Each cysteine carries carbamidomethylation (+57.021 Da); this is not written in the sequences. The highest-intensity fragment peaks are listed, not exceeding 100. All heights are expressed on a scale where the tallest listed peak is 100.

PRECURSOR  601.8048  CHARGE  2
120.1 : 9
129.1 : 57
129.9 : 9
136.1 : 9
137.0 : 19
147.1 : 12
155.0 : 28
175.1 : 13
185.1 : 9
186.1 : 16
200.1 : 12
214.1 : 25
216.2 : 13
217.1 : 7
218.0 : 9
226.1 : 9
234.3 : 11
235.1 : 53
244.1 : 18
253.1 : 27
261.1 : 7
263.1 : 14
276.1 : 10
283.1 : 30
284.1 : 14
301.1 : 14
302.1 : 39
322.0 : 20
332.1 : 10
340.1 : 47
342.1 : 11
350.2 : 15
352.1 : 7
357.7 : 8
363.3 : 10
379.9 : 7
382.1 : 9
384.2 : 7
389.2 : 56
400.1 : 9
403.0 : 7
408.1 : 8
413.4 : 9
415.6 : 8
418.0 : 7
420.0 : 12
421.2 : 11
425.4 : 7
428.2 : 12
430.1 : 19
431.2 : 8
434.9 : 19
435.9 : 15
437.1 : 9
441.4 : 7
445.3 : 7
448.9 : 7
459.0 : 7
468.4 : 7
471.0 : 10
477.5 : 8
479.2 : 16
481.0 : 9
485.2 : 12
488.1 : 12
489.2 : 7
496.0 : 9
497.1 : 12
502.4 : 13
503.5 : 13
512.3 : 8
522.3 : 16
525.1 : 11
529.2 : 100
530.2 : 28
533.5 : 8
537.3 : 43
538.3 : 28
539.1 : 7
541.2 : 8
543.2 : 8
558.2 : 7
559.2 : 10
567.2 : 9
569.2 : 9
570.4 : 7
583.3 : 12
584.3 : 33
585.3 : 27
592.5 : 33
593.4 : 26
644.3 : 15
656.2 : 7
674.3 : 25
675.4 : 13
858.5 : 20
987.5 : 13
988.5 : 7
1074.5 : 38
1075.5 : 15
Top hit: KSETLDPQER (0.99)
Chemical formula: C49H83N15O20
Theoretical neutral mass: 1201.5939 Da
Precursor mass error: +1.0 ppm
Bonds covered: 6 of 9
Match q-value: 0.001
Protein: General negative regulator of transcription subunit 3 (NOT3, P06102)
Precursor neutral mass: 1201.595 Da
Stretches of unproven order: T4-L5, P7-E9
Matched peaks:
175.1,y1
216.2,b2
428.2,b4-H2O
512.3,y4-NH3
529.2,y4
530.2,y4 M+1
541.2,b5-H2O
559.2,b5
592.5,prec-H2O++
644.3,y5
656.2,b6-H2O
674.3,b6
675.4,b6 M+1
858.5,y7
987.5,y8
988.5,y8 M+1
1074.5,y9
1075.5,y9 M+1

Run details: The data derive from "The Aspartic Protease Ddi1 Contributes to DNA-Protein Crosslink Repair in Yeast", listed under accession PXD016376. Sample: Saccharomyces cerevisiae. Sample conditions: material: chromatin fraction. Enzyme used for proteolysis: trypsin. Fragmentation by HCD; spectra measured on Orbitrap Fusion. Fragment masses are of low resolution, good to about 0.5 m/z.